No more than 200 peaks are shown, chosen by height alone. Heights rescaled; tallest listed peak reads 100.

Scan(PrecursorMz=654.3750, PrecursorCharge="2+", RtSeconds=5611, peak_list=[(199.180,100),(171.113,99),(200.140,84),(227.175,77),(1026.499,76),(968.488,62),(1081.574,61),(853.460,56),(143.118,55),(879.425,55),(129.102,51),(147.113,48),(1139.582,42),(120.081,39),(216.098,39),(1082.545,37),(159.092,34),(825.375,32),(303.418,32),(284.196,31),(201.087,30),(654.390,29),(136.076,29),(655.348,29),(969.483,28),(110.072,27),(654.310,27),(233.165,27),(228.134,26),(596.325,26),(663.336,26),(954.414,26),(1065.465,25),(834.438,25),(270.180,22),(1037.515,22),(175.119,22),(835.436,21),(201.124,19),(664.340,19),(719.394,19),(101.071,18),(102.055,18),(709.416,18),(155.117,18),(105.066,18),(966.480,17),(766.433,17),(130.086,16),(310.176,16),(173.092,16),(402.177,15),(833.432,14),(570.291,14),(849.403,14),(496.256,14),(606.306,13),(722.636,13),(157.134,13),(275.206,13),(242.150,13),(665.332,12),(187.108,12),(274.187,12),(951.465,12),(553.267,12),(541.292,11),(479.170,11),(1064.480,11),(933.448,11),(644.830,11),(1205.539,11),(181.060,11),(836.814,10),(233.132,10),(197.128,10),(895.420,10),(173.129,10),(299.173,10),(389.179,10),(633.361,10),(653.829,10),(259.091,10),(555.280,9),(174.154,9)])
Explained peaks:
175.12: y1
274.19: y2
596.33: y5
709.42: y6
766.43: y7
853.46: y8
968.49: y9
1081.57: y10
541.29: y10++
227.18: b2
951.47: y9-NH3
199.18: a2
299.17: int(INA)
110.07: Imm-H
Top candidate: LLLDSGINAHVR
Chance of being right: 0.99
Modifications: none
Molecular formula: C57H98N18O17
Calculated monoisotopic mass: 1306.7357 Da
Intensity explained: 23%
Bond coverage: 8 of 11
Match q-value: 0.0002
Taxon: Homo sapiens
Measured neutral mass: 1306.735 Da
Order not shown by the fragments: N8-H10

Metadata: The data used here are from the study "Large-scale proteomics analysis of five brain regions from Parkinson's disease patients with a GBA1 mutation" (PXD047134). The sample material stems from Homo sapiens. The enzyme used for digestion was trypsin. Acquisition: HCD on Q Exactive HF.